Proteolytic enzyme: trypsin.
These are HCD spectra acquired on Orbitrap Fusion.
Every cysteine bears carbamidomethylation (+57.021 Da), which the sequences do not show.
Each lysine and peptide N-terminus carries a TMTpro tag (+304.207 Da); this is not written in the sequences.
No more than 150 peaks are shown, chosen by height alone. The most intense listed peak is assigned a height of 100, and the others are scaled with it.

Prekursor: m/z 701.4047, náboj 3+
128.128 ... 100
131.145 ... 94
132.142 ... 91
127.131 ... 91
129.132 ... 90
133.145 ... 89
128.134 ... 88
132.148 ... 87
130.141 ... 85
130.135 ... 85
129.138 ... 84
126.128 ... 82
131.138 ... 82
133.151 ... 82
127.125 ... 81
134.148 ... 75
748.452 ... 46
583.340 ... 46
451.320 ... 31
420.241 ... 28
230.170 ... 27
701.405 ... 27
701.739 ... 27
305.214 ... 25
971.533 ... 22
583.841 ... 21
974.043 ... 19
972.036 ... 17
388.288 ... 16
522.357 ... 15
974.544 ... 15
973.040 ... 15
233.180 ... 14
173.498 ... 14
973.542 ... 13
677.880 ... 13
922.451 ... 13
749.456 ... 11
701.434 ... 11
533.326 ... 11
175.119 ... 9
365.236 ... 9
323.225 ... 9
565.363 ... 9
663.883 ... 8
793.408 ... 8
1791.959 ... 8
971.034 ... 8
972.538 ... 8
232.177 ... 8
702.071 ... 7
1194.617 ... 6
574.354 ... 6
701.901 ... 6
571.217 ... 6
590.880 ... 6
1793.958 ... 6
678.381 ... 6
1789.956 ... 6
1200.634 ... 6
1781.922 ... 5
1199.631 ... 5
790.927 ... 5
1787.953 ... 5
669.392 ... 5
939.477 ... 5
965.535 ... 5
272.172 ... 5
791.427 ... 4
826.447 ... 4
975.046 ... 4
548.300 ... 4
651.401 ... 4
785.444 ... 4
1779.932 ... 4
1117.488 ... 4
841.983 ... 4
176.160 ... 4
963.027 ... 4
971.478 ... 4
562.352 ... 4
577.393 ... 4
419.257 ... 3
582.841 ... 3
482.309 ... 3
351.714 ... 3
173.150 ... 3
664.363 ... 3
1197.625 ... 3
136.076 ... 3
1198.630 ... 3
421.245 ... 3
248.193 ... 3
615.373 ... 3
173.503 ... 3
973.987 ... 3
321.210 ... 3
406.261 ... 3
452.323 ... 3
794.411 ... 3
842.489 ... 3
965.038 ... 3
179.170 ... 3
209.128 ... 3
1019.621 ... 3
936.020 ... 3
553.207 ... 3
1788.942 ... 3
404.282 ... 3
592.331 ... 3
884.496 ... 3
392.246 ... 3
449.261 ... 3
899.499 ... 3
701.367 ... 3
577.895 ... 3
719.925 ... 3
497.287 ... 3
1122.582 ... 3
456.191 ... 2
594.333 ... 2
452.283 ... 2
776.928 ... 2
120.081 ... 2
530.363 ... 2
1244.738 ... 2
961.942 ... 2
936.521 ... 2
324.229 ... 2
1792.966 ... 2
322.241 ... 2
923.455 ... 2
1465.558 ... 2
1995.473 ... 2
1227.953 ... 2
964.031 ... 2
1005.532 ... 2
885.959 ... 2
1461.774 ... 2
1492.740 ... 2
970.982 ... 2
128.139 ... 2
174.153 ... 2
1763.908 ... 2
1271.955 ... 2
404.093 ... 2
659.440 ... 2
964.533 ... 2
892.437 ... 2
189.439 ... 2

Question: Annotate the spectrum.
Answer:
- 451.32: y1 +K
- 522.36: y2 +A
- 651.40: y3 +E
- 748.45: y4 +P
- 590.88: y5^2+ +K
- 719.93: y7^2+ +EE
- 785.44: y8^2+ +M
- 841.98: y9^2+ +I
- 420.24: b1 +D
- 533.33: b2 +I
- 664.36: b3 +M
- 793.41: b4 +E
- 922.45: b5 +E
- 677.88: b6^2+ +K
- 790.93: b8^2+ +PE
- 826.45: b9^2+ +A
- 776.93: y8-17^2+
- 392.25: a1
- 701.41: precursor^3+
- 305.21: cleaved tag
- 126.13: reporter
- 127.13: reporter
- 127.13: reporter
- 128.13: reporter
- 128.13: reporter
- 128.14: reporter
- 129.13: reporter
- 129.14: reporter
- 130.14: reporter
- 130.14: reporter
- 131.14: reporter
- 131.15: reporter
- 132.14: reporter
- 132.15: reporter
- 133.15: reporter
- 133.15: reporter
- 134.15: reporter
- 421.25: b1 isotope
- 452.32: y1 isotope
- 678.38: b6^2+ isotope
- 701.74: precursor^3+ isotope
- 702.07: precursor^3+ 2nd isotope
- 749.46: y4 isotope
- 791.43: b8^2+ isotope
- 794.41: b4 isotope
- 842.49: y9^2+ isotope
- 923.46: b5 isotope

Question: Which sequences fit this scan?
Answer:
- DIMEEKPEAK: 0.99

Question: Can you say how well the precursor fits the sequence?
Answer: The calculated m/z equals 701.4043; accordingly, the error equals +0.6 ppm.

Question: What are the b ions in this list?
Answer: b1, b2, b3, b4, b5, b6, b8 and b9.

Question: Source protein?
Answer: Cytochrome c oxidase assembly protein COX19 (Cox19, D3ZIS5), residues 99 to 108.